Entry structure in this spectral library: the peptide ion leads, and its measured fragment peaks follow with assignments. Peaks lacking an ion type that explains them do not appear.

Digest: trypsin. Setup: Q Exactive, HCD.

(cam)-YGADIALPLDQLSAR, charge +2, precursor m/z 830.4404
- 136.076 : 11 Y immonium
- 157.134 : 3 IA-CO internal
- 175.119 : 14 y_1
- 183.114 : 3 LS-H2O internal
- 183.149 : 4 LP-CO internal
- 185.129 : 5 IA internal
- 187.072 : 3 AD internal
- 193.097 : 31 a_1
- 201.124 : 6 LS internal
- 211.145 : 3 LP internal
- 229.118 : 4 DI internal
- 244.092 : 4 DQ internal
- 246.157 : 7 y_2
- 250.119 : 4 a_2
- 278.113 : 23 b_2
- 333.190 : 3 y_3
- 349.151 : 10 b_3
- 464.178 : 62 b_4
- 549.268 : 15 a_5
- 559.253 : 3 b_5-H2O
- 574.333 : 11 y_5
- 577.261 : 21 b_5
- 648.297 : 30 b_6
- 689.362 : 4 y_6
- 761.390 : 4 b_7
- 802.438 : 3 y_7
- 899.495 : 100 y_8
- 1012.579 : 30 y_9
- 1083.619 : 41 y_10
- 1196.710 : 8 y_11
- 1311.723 : 10 y_12
- 1382.758 : 5 y_13
- 1439.781 : 5 y_14
Certainty: probable

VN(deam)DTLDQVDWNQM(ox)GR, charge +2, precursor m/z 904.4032
- 175.119 : 39 y_1
- 232.140 : 28 y_2
- 314.097 : 18 N(deam)DT-H2O internal
- 330.128 : 24 b_3
- 332.108 : 23 N(deam)DT internal
- 379.176 : 15 y_3
- 413.165 : 11 b_4-H2O
- 431.176 : 10 b_4
- 445.194 : 24 N(deam)DTL internal
- 507.234 : 17 y_4
- 516.270 : 14 a_5
- 526.252 : 11 b_5-H2O
- 544.264 : 13 b_5
- 621.278 : 36 y_5
- 641.273 : 10 b_6-H2O
- 659.288 : 34 b_6
- 743.361 : 21 y_6-CH4SO
- 769.334 : 11 b_7-H2O
- 787.346 : 23 b_7
- 807.355 : 49 y_6
- 858.385 : 40 y_7-CH4SO
- 872.403 : 29 parent-CH4SO++
- 895.394 : 18 parent-H2O++
- 895.884 : 22 parent-NH3++
- 922.382 : 100 y_7
- 957.452 : 25 y_8-CH4SO
- 1001.441 : 20 b_9
- 1021.451 : 47 y_8
- 1085.506 : 23 y_9-CH4SO
- 1149.509 : 37 y_9
- 1200.541 : 26 y_10-CH4SO
- 1264.538 : 64 y_10
- 1313.626 : 10 y_11-CH4SO
- 1377.628 : 15 y_11
- 1478.665 : 10 y_12
Certainty: secure